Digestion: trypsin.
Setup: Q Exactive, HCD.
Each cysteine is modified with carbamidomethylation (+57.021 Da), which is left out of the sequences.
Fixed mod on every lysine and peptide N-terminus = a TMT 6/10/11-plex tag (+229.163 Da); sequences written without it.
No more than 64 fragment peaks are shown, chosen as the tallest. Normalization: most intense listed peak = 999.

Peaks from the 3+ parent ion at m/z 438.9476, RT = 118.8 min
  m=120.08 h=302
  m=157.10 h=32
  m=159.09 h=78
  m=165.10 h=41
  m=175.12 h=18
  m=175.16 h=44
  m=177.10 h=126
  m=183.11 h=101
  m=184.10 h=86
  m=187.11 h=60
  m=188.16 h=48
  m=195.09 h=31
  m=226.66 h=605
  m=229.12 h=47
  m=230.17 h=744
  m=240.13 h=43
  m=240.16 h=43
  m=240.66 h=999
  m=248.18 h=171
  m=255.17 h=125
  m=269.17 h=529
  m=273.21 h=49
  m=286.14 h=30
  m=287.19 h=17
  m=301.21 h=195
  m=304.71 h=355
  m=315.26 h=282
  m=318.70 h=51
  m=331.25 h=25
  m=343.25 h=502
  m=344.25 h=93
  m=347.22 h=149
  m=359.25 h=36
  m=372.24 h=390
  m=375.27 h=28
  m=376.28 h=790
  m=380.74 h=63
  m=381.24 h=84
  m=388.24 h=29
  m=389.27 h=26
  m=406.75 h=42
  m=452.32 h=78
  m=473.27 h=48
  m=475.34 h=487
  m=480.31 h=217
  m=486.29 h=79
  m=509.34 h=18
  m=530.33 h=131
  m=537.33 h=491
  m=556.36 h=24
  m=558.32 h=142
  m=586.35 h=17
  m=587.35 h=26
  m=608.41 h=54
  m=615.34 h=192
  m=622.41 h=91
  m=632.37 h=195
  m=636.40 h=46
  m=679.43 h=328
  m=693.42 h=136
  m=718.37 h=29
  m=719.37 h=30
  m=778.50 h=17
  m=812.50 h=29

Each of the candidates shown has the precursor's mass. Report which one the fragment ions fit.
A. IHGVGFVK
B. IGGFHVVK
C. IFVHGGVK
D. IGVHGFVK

Choose A, IHGVGFVK. Matched b and y fragment ions: 14 for A, 3 for B, 3 for C and 9 for D.

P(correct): 0.99
Identified fragments: 376.28 [y1], 475.34 [y2], 622.41 [y3], 679.43 [y4], 778.50 [y5], 343.25 [b1], 480.31 [b2], 240.66 [b2^2], 537.33 [b3], 269.17 [b3^2], 636.40 [b4], 318.70 [b4^2], 693.42 [b5], 347.22 [b5^2], 359.25 [y1-NH3], 381.24 [y5-NH3^2], 315.26 [a1], 452.32 [a2], 509.34 [a3], 608.41 [a4], 157.10 [internal GV], 195.09 [internal HG], 120.08 [F immonium], 230.17 [whole tag]